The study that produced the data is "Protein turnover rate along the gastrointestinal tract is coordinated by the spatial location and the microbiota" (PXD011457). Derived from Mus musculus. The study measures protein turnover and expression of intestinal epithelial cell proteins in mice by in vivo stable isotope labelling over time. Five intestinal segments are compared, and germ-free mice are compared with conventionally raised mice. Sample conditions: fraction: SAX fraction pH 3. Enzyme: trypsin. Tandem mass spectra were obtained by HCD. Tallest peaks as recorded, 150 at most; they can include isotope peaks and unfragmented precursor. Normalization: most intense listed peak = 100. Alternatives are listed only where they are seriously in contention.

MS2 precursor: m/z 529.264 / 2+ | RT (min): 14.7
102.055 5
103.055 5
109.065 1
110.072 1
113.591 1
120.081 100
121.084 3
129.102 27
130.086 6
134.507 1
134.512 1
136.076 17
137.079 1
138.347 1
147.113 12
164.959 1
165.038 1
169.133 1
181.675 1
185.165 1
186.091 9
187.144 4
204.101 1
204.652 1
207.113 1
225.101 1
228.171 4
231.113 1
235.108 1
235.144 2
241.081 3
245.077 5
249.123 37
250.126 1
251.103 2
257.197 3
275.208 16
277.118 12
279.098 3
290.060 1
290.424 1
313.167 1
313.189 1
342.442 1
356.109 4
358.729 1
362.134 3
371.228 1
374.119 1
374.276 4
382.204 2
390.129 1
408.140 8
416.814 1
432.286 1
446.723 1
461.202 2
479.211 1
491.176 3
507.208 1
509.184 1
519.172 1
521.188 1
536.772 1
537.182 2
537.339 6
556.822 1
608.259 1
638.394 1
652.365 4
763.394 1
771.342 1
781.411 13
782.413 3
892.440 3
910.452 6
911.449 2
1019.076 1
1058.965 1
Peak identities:
- y1 +K, 147.113
- y2 +K, 275.208
- y3 +V, 374.276
- y4 +Y, 537.339
- y5 +D, 652.365
- y6 +E, 781.411
- y7 +E, 910.452
- b2 +FE, 277.118
- b4 +ED, 521.188
- y1-H2O, 129.102
- y1-NH3, 130.086
- y2-H2O, 257.197
- y6-H2O, 763.394
- y6-H2O++, 382.204
- y7-H2O, 892.440
- y7-H2O++, 446.723
- a2, 249.123
- internal-VK, 228.171
- internal-ED, 245.077
- internal-DY-CO, 251.103
- internal-DY, 279.098
- internal-EED-H2O, 356.109
- internal-EED, 374.119
- internal-EDY-H2O, 390.129
- internal-EDY, 408.140
- internal-EDYV, 507.208
- internal-EEDY, 537.182
- immonium E, 102.055
- immonium F, 120.081
- immonium Y, 136.076
- immonium F M+1, 121.084
- immonium Y M+1, 137.079
- a2 M+1, 250.126
- y6 M+1, 782.413
- y7 M+1, 911.449
Top candidate: FEEDYVKK (secure)
Mods: none
Formula: C49H72N10O16
Calculated monoisotopic mass: 1056.5128 Da
Matched intensity: 85%
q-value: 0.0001
From protein: Sulfotransferase 1 family member D1 (Sult1d1, Q3UZZ6)
Location: 276-283
Measured neutral mass: 1056.513 Da
Stretches of unproven order: none